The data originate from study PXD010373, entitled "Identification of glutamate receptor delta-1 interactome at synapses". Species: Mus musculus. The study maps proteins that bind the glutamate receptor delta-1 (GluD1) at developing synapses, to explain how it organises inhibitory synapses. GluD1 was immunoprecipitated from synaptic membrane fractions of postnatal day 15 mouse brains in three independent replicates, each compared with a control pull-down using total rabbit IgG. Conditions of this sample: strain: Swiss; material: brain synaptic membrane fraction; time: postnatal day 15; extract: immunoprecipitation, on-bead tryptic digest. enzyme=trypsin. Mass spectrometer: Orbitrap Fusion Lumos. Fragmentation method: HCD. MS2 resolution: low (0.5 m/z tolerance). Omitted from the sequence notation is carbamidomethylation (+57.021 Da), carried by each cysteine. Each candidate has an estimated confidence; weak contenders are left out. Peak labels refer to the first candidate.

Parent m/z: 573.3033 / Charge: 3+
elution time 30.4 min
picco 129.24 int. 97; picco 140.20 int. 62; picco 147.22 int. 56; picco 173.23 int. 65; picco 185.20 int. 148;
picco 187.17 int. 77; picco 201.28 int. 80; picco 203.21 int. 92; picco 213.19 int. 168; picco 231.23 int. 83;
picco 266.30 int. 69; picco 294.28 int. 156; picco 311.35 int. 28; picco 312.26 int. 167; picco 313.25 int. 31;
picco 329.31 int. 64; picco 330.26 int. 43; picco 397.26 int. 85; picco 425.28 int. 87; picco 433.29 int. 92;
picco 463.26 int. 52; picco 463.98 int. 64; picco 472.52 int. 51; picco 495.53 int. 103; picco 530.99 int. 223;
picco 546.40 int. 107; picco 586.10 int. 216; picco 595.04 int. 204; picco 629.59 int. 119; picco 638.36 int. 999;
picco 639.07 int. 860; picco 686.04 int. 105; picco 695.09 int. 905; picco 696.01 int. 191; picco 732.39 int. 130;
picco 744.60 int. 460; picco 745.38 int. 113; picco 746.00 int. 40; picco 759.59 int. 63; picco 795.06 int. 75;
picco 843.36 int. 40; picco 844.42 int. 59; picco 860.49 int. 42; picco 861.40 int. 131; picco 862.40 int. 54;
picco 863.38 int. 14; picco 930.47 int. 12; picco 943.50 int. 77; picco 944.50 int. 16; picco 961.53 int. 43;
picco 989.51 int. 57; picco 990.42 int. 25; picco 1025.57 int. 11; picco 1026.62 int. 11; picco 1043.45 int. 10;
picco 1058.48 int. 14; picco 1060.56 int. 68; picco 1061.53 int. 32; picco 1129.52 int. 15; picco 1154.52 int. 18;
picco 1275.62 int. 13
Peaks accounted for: 129.24 (y1-H2O), 147.22 (y1), 203.21 (a2), 231.23 (b2), 312.26 (b3-H2O), 397.26 (y11+++), 425.28 (b4-H2O), 433.29 (y4), 495.53 (y9++), 530.99 (y10++), 546.40 (y5), 595.04 (y11++), 629.59 (y12-H2O++), 638.36 (y12++), 686.04 (y13-H2O++), 695.09 (y13++), 732.39 (y7), 744.60 (y14++), 795.06 (y15++), 844.42 (y8-NH3), 861.40 (y8), 862.40 (y8 M+1), 989.51 (y9), 990.42 (y9 M+1), 1060.56 (y10), 1061.53 (y10 M+1), 1275.62 (y12)
Proposed sequence: ETVLSQAKEGELSQAK
Confidence: 0.99
PTMs: none | Formula: C72H124N20O28 | Matched intensity: 61% | Backbone bonds with an ion: 12 of 15 | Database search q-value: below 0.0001 | Taxon: Mus musculus | Precursor neutral mass: 1716.888 Da